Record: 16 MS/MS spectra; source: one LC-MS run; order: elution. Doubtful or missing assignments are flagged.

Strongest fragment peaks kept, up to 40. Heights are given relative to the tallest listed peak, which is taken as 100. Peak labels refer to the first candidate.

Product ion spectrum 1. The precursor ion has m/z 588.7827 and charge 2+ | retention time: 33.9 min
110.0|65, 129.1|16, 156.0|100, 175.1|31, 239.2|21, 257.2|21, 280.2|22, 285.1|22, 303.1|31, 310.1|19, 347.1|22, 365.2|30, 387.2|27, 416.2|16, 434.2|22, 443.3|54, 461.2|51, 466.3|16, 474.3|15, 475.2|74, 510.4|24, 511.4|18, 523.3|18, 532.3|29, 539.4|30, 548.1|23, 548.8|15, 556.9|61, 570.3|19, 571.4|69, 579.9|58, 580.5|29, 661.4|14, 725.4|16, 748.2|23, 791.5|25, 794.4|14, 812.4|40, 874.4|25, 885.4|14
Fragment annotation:
mz,ion
156.0,y1 +H
303.1,y2 +M(ox)
416.2,y3 +L
725.4,y6 +ATH
812.4,y7 +S
475.2,y8(2+) +H
532.3,y9(2+) +N
365.2,b3 +LNH
523.3,b5 +SA
874.4,b8 +THL
285.1,y2-H2O
347.1,b3-H2O
434.2,b4-H2O
579.9,p-H2O(2+)
110.0,H immonium
Candidate sequences:
1. LNHSATHLM(ox)H	99%
Mods: oxidation on M9
Share of listed intensity explained: 46%
Stretches of unproven order: T6-H7

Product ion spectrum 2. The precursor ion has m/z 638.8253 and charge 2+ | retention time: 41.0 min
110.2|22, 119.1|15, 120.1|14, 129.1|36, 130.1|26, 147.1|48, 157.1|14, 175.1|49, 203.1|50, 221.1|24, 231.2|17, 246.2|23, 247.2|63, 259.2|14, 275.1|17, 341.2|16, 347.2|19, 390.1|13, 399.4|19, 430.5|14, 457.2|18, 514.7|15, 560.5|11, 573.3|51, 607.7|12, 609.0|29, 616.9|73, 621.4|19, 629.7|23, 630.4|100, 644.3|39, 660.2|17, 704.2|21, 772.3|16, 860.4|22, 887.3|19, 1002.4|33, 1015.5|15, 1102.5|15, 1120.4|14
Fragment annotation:
mz,ion
147.1,y1 +K
246.2,y2 +V
347.2,y3 +T
573.3,y5 +PE
644.3,y6 +A
772.3,y7 +K
887.3,y8 +D
1002.4,y9 +D
275.1,b2 +(+26)-TF
390.1,b3 +D
704.2,b6 +DKA
129.1,y1-H2O
247.2,a2
1102.5,a10
629.7,p-H2O(2+)
Candidate sequences:
1. (+26)-TFDDKAPETVK	85%
2. another sequence or form	15%
Mods: an acetaldehyde adduct on the N-terminus
Share of listed intensity explained: 41%
Stretches of unproven order: T1-F2, P7-E8

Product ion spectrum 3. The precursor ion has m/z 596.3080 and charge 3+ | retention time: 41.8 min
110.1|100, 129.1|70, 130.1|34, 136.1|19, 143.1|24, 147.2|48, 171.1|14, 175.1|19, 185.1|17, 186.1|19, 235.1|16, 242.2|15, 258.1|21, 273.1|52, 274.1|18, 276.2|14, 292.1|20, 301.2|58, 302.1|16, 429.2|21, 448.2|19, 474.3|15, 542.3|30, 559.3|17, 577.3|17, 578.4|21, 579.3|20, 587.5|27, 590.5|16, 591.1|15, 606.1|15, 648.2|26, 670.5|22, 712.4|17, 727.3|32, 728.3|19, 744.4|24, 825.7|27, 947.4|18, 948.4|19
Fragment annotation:
mz,ion
147.2,y1 +K
276.2,y2 +E
448.2,y4 +TA
577.3,y5 +E
648.2,y6 +A
947.4,y8 +NK(cam)
474.3,y8(2+)
744.4,y14(2+)
825.7,y15(2+) +Y
301.2,b2 +HY
429.2,b4 +GA
542.3,b5 +L
727.3,b7 +QG
606.1,b11(2+)
670.5,b12(2+) +E
129.1,y1-H2O
258.1,y2-H2O
273.1,a2
559.3,y10(2+) or y5-H2O
590.5,p-H2O(3+)
110.1,H immonium
136.1,Y immonium
728.3,b7 M+1
Candidate sequences:
1. HYGALQGLNK(cam)AETAEK	75%
2. another sequence or form	25%

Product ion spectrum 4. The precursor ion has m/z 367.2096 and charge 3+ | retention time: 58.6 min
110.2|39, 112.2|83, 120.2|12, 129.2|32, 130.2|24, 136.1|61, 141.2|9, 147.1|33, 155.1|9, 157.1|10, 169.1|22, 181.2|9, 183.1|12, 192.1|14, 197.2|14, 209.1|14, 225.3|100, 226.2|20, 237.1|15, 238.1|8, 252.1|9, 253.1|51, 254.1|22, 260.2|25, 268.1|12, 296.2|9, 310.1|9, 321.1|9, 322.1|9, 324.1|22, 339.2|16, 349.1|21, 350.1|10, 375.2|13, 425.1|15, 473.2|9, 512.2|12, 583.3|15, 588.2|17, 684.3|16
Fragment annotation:
mz,ion
147.1,y1 +K
260.2,y2 +L
375.2,y3 +D
512.2,y4 +H
583.3,y5 +A
684.3,y6 +T
321.1,y8(3+) +IY
253.1,b2 +(+26)-LI
112.2,a1
225.3,a2
136.1,Y immonium
Candidate sequences:
1. (+26)-LIYTAHDLK	80%
2. another sequence or form	20%

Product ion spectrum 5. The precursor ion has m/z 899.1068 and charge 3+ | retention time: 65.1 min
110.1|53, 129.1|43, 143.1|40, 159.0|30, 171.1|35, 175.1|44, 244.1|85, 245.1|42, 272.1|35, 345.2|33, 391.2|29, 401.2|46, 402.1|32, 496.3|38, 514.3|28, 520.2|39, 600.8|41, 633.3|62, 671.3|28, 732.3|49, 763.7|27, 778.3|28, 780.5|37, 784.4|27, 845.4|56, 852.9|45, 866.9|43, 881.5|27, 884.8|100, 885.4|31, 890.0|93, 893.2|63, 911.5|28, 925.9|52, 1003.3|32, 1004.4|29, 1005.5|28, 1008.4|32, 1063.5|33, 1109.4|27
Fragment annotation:
mz,ion
175.1,y1 +R
520.2,y5
633.3,y6 +L
732.3,y7 +V
845.4,y8 +L
1063.5,y9 +W(diox)
780.5,y13(2+)
1008.4,b9
925.9,b15(2+)
893.2,p-H2O(3+)
110.1,H immonium
Candidate sequences:
1. IQDLRPVADQEDDHW(diox)LVLSNSGR	40%
2. another sequence or form	60%

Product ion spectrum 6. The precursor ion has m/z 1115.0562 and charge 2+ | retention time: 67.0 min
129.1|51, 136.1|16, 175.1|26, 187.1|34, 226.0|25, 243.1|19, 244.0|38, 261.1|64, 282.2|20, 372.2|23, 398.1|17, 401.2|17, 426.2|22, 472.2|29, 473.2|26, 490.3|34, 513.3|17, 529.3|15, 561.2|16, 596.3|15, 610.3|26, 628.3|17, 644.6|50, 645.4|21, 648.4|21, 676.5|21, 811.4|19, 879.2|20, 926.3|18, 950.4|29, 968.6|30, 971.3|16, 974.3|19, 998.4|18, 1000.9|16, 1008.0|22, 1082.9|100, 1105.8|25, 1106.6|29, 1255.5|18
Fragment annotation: nothing assigned
Candidate sequences: unassigned

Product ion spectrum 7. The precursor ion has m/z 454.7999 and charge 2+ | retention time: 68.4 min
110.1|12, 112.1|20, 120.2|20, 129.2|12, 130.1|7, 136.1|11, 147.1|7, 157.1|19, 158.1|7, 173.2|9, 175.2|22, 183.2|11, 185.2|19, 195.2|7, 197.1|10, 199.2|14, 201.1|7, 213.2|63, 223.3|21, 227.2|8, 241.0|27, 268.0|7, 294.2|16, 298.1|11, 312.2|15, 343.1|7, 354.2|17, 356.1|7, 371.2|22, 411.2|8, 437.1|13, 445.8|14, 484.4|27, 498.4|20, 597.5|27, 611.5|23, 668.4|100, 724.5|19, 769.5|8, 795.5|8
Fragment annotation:
mz,ion
175.2,y1 +R
498.4,y4 +LIP
611.5,y5 +L
724.5,y6 +L
185.2,b2 +SP
298.1,b3 +L
157.1,a2 or y1-H2O
445.8,p-H2O(2+)
Candidate sequences:
1. SPLLLIPR	95%
Mods: none
Share of listed intensity explained: 21%
Stretches of unproven order: S1-P2, L5-P7

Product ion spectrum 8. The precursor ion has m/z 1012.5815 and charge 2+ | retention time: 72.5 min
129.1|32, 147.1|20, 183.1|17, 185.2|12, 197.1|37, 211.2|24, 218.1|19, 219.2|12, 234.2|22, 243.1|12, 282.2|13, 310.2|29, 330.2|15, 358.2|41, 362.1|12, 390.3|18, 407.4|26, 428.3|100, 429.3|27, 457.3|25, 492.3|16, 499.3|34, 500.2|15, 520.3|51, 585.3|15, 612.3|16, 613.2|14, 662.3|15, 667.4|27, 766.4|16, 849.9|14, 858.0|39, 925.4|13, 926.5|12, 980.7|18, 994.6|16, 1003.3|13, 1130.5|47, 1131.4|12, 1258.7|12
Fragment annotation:
mz,ion
147.1,y1 +K
234.2,y2 +S
390.3,y4 +GV
1130.5,y12
1258.7,y13 +K
858.0,y17(2+)
197.1,b2 +(+26)-LG
310.2,b3 +L
407.4,b4 +P
520.3,b5 +L
667.4,b6 +F
766.4,b7 +V
129.1,y1-H2O
282.2,a3
492.3,a5
1131.4,y12 M+1
Candidate sequences:
1. (+26)-LGLPLFVKPANQGSSVGVSK	90%
Mods: an acetaldehyde adduct on the N-terminus
Share of listed intensity explained: 45%
Stretches of unproven order: L1-G2, P9-V16, G17-V18

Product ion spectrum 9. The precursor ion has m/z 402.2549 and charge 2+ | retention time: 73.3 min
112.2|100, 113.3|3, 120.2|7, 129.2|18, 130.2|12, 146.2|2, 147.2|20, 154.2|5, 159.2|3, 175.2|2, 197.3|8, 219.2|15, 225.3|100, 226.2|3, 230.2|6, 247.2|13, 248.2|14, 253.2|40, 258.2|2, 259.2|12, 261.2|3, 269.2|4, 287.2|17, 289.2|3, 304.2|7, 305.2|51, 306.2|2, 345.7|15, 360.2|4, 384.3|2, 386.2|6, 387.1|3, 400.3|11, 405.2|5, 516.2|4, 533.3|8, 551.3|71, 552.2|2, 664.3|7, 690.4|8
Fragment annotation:
mz,ion
147.2,y1 +K
248.2,y2 +T
305.2,y3 +G
551.3,y5 +FV
664.3,y6 +L
253.2,b2 +(+26)-IL
400.3,b3 +F
230.2,y2-H2O
287.2,y3-H2O
386.2,y4-H2O
533.3,y5-H2O
112.2,a1
225.3,a2
120.2,F immonium
552.2,y5 M+1
Candidate sequences:
1. (+26)-ILFVGTK	80%
2. another sequence or form	20%

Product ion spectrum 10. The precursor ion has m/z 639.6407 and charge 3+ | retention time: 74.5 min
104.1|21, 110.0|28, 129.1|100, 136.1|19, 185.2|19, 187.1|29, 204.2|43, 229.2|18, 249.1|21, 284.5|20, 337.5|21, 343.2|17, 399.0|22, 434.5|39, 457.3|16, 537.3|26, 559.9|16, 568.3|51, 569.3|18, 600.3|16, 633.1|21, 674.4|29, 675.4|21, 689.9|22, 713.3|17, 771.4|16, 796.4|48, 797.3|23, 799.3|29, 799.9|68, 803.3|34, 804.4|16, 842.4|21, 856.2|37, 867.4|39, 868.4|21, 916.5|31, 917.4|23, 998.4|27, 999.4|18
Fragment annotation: nothing assigned
Candidate sequences: not identified

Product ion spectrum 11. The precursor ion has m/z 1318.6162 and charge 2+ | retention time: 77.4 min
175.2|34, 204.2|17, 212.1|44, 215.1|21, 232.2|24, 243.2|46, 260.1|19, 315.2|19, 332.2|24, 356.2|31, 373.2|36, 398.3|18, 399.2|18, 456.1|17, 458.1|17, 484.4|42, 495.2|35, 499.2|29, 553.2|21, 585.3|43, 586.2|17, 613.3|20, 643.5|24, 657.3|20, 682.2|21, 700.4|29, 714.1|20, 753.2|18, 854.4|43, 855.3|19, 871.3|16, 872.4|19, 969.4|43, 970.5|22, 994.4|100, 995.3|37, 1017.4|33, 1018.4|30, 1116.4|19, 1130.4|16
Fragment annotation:
mz,ion
204.2,y2 +GK
332.2,y3 +Q
495.2,y4 +Y
854.4,y9
1017.4,y10 +Y
1130.4,y11 +I
260.1,b2 +QM
373.2,b3 +L
585.3,b5 +PN(deam)
872.4,b7 +WT
315.2,y3-NH3
243.2,b2-NH3
356.2,b3-NH3
753.2,b6-H2O
969.4,b8-NH3
232.2,a2
586.2,b5 M+1
970.5,b8-NH3 M+1
Candidate sequences:
1. QMLPN(deam)WTNTSPAYIYGSGSAYQGK with an M+1 precursor	85%
2. another sequence or form	15%
Mods: deamidation on N5
Share of listed intensity explained: 45%
Protein: Putative virion structural protein 18 (SPN3US_0152, G5DEP5)
Stretches of unproven order: Q1-M2, P4-N5, W6-T7, N8-Y13, G16-A20, G23-K24

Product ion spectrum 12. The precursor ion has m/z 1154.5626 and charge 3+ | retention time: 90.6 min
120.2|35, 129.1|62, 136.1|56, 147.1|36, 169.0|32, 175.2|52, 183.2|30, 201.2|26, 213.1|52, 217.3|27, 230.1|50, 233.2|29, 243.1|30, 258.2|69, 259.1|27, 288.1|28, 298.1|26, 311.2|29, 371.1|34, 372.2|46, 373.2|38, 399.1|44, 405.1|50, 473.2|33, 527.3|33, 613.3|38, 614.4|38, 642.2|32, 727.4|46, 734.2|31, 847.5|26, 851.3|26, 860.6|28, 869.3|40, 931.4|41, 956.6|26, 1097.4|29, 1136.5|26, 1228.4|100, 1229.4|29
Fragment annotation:
mz,ion
175.2,y1 +R
734.2,y6
847.5,y7 +I
1228.4,y10 +PFH
860.6,y14(2+)
213.1,b2 +(+26)-EG
399.1,b3 +W
527.3,b4 +Q
642.2,b5 +D
869.3,b7 +KV
1097.4,b9 +EV
851.3,b7-H2O
371.1,a3
120.2,F immonium
136.1,Y immonium
1229.4,y10 M+1
Candidate sequences:
1. (+26)-EGWQDKVEVLSSGADDYVTKPFHIEEVMAR	40%
2. another sequence or form	60%

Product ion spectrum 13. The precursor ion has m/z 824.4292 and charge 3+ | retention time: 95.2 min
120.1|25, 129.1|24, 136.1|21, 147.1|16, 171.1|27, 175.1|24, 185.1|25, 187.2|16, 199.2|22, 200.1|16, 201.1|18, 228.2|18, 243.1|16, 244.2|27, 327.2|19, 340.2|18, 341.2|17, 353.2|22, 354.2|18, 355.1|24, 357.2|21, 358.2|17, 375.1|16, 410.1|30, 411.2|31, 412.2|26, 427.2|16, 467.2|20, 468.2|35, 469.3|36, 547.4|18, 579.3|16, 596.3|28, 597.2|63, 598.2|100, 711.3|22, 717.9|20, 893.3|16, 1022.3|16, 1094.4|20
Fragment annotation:
mz,ion
175.1,y1 +R
375.1,y3 +AE
893.3,y7
1022.3,y8 +E
711.3,y17(3+)
228.2,b2 +NL
1094.4,b9
357.2,y3-H2O
469.3,a4
120.1,F immonium
Candidate sequences:
1. NLLREEPLEILQ(deam)EEEFIAER	30%
2. NLLREEPLEILQEEEFIAER with an M+1 precursor	30%
3. another sequence or form	40%
The extra dalton could be deamidation or an isotope peak.

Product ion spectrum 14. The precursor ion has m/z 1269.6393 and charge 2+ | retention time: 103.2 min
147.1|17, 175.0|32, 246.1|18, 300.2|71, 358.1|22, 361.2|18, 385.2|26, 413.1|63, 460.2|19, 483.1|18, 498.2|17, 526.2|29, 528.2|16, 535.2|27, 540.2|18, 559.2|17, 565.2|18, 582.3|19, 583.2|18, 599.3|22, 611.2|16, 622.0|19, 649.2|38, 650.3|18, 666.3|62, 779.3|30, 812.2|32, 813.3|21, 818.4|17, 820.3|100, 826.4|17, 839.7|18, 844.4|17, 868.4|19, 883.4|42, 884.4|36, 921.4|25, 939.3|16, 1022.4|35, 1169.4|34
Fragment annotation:
mz,ion
175.0,y1 +R
361.2,y3 +SV
820.3,y8
921.4,y9 +T
1022.4,y10 +T
1169.4,y11 +F
300.2,b3 +(ac)-AEG
413.1,b4 +I
526.2,b5 +L
583.2,b6 +G
868.4,b9 +TIA
666.3,b7-H2O
779.3,b8-H2O
498.2,a5
565.2,y5 or b6-H2O
Candidate sequences:
1. (ac)-AEGILGTIAGDDTIFTTPASGFSVR	90%
Mods: acetylation on the N-terminus
Share of listed intensity explained: 51%
Stretches of unproven order: A1-G3, T7-A9, G10-I14, P18-F22, S23-V24

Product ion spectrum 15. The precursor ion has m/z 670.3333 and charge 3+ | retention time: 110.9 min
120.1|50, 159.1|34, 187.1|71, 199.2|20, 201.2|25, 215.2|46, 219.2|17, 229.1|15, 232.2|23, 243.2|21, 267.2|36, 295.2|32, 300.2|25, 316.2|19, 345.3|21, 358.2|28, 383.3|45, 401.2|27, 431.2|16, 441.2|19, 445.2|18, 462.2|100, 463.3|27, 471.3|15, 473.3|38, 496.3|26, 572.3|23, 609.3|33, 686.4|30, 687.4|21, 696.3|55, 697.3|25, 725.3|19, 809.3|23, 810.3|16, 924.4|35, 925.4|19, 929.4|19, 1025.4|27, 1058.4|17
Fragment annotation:
mz,ion
462.2,y3 +PW(diox)K
609.3,y4 +M(ox)
696.3,y5 +S
809.3,y6 +L
924.4,y7 +D
1025.4,y8 +T
187.1,b2 +GE
300.2,b3 +L
401.2,b4 +T
201.2,b4(2+)
445.2,y3-NH3
383.3,b4-H2O
496.3,b5-H2O
159.1,a2
463.3,y3 M+1
697.3,y5 M+1
925.4,y7 M+1
Candidate sequences:
1. GELTIIEDLTDLSM(ox)PW(diox)K	85%
2. another sequence or form	15%
Mods: oxidation on M14 and dioxidation on W16
Share of listed intensity explained: 52%
Protein: Putative tail sheath protein (SPN3US_0256, G5DEZ9)
Stretches of unproven order: G1-E2, I5-L9, P15-K17

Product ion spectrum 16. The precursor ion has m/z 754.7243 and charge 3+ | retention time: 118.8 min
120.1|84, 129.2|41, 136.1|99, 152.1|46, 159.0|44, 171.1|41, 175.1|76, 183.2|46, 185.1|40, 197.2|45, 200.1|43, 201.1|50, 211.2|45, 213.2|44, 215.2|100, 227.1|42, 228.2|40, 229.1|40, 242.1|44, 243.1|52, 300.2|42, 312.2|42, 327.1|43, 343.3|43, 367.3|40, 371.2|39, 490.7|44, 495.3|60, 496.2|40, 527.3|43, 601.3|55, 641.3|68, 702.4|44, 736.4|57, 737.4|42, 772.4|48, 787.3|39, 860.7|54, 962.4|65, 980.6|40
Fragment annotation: nothing assigned
Candidate sequences: unknown

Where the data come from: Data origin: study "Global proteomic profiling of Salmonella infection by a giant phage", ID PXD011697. Sample: Salmonella phage SPN3US. The sample: material: cells; medium: M9CA medium with glucose. Proteolytic enzyme: trypsin. MS instrument: Orbitrap Fusion Lumos. MS2 resolution: low (0.5 m/z tolerance).